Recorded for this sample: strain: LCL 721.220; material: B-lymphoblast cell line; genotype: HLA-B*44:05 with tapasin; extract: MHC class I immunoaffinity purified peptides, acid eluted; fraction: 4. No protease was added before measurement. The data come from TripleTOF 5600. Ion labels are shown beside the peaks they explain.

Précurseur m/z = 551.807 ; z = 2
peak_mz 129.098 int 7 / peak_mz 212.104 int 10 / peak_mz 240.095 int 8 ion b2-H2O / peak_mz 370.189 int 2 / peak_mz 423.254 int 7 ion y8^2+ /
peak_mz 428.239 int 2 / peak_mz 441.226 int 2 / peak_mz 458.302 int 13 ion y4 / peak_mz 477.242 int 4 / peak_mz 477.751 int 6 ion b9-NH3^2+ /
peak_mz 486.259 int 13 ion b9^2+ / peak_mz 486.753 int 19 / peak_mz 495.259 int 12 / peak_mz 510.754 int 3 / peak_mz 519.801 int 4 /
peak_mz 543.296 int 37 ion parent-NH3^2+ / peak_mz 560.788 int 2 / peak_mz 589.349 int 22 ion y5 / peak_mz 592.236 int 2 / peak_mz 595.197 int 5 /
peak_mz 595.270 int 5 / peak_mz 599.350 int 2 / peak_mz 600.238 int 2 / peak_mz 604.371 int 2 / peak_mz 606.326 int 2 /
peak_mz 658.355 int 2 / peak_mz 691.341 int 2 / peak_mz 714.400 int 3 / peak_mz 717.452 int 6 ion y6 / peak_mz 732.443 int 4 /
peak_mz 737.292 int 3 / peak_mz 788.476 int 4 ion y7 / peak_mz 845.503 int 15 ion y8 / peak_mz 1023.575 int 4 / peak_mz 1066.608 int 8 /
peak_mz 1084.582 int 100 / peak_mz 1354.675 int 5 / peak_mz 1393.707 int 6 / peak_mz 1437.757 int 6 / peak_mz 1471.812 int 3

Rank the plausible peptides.
QEGAKMAVRL
Confidence: confident

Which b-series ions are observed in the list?
b9.

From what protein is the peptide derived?
Junction plakoglobin (JUP, P14923), residues 257 to 266; the same sequence is also encoded elsewhere (other genes: 1).

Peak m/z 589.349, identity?
The signal at m/z 589.349 corresponds to y5, namely the last 5 residues (MAVRL), charge 1+.